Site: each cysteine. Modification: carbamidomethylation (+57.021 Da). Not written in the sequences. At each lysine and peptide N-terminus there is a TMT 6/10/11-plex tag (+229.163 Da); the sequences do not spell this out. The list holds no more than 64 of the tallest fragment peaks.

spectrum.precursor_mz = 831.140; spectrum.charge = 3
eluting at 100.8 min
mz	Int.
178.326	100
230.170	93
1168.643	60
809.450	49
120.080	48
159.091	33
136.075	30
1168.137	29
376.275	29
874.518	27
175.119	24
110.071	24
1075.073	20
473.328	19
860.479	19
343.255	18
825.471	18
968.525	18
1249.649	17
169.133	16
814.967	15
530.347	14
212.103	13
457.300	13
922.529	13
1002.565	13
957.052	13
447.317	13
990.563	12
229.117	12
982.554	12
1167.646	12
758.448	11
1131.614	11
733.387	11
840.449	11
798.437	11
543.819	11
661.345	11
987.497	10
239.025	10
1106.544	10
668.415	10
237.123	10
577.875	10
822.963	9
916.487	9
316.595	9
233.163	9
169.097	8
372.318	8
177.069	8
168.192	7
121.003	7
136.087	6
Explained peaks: {"y1": 175.119, "y7": 874.518, "y10": 1249.649, "y12^2+": 860.479, "y14^2+": 968.525, "y16^2+": 1075.073, "b1": 343.255, "b2": 457.300, "b10^2+": 809.450, "b12^2+": 922.529, "b13^2+": 1002.565, "y13-NH3^2+": 916.487, "precursor-NH3^3+": 825.471, "cleaved tag": 230.170}
Assignment: INVSEIKMEDILCVLTR
Estimated probability: 0.99
Modifications: only the fixed ones
Molecular formula: C103[13C]8H193N25[15N]2O32S2
Monoisotopic mass: 2490.3955 Da
Matched intensity: 33%
Protein match: ATP-dependent DNA helicase DDX31 (DDX31, Q9H8H2)

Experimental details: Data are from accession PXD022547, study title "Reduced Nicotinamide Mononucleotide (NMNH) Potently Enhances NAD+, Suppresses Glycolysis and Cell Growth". The biological source of the sample is Homo sapiens. Conditions of this sample: material: cultured cells. The peptides result from digestion with trypsin. Setup: Orbitrap Fusion Lumos, HCD.